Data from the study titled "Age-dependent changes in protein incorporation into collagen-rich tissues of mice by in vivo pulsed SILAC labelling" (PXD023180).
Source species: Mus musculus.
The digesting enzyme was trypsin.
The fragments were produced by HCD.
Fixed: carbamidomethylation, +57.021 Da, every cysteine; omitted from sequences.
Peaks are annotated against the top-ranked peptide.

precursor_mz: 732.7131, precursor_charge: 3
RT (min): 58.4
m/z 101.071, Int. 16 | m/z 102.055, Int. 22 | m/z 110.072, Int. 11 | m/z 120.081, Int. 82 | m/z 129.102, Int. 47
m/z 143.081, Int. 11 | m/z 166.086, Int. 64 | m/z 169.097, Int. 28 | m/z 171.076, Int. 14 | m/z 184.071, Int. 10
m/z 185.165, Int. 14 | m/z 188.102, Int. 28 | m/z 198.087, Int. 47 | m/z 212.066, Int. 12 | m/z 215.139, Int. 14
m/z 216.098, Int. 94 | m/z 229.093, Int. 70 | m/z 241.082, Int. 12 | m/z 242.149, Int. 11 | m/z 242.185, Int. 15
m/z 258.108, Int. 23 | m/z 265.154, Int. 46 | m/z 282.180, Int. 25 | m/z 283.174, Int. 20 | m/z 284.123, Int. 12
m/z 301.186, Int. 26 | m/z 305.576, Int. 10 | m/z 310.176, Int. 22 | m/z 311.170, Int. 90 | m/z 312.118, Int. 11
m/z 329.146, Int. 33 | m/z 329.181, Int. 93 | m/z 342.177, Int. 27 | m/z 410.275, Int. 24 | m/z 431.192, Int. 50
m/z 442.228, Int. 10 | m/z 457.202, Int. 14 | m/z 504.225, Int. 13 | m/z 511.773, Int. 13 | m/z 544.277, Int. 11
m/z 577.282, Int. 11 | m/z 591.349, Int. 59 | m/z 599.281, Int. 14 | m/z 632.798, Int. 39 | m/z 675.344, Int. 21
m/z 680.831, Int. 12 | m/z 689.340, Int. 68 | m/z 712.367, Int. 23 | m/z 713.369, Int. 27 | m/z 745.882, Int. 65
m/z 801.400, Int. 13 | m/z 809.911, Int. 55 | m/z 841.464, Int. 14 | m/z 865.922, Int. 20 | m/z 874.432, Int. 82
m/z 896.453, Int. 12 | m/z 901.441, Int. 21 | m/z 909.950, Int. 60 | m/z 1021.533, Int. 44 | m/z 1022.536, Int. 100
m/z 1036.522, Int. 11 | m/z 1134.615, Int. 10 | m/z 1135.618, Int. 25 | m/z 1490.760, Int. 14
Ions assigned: 166.086: y1+ +F, 265.154: y2+ +V, 229.093: b2+ +NN, 342.177: b3+ +I, 457.202: b4+ +D, 632.798: b11++, 689.340: b12++ +L, 1490.760: b13+ +I, 745.882: b13++, 809.911: b14++ +Q, 874.432: b15++ +E, 909.950: b16++ +A, 212.066: b2-NH3+, 680.831: b12-NH3++, 801.400: b14-NH3++, 865.922: b15-NH3++, 901.441: b16-NH3++, 329.146: internal-QEA, 442.228: internal-IQEA, 101.071: imm(Q), 102.055: imm(E), 110.072: imm(H), 120.081: imm(F)
Proposed sequence: NNIDKLEGDHQLIQEALVF
Confidence in the match: very high, 99%
Mods: none
Monoisotopic mass: 2195.1222 Da
Precursor mass error: -2.2 ppm
Share of listed intensity explained: 43%
Protein: Alpha-actinin-2 (Actn2, Q9JI91)
Position in protein: 690-708